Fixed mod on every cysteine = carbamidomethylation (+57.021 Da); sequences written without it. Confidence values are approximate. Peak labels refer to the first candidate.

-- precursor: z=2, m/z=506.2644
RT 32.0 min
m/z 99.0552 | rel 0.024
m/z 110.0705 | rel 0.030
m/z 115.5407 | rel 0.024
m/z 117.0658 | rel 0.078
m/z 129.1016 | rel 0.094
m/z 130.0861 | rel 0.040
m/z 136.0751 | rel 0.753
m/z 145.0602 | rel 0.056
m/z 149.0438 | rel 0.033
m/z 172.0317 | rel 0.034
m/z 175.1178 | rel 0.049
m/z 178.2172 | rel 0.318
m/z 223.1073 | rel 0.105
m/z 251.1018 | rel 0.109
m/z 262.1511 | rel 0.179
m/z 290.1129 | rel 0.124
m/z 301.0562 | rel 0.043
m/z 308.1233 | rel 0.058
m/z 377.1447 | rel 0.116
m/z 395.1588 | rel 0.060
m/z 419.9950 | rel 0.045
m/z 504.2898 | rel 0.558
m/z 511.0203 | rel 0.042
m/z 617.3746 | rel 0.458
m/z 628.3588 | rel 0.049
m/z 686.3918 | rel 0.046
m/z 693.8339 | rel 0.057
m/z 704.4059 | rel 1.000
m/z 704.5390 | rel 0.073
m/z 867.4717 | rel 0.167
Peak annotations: 175.1178 (y1 +R); 262.1511 (y2 +S); 504.2898 (y3 +K[GG]); 617.3746 (y4 +I); 704.4059 (y5 +S); 867.4717 (y6 +Y); 145.0602 (b2 +GS); 308.1233 (b3 +Y); 395.1588 (b4 +S); 686.3918 (y5-H2O); 290.1129 (b3-H2O); 377.1447 (b4-H2O); 117.0658 (a2); 223.1073 (int(SY-CO)); 251.1018 (int(SY)); 136.0751 (Imm-Y)
Best match: GSYSIK[GG]SR
P(correct): 99%
Modified residues: a diglycine remnant of ubiquitin on K6 | Formula: C42H70N14O15 | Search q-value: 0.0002

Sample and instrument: Sample organism: Homo sapiens. Sample details: strain: HEK293T; material: cells; genotype: mysterin RING finger and RZ finger mutant (H4014N/H4509A) overexpression; extract: K-ε-GG ubiquitin remnant peptide enrichment. Proteins were proteolysed with trypsin. The mass spectrometer used was Orbitrap Fusion Lumos, with HCD as the fragmentation method.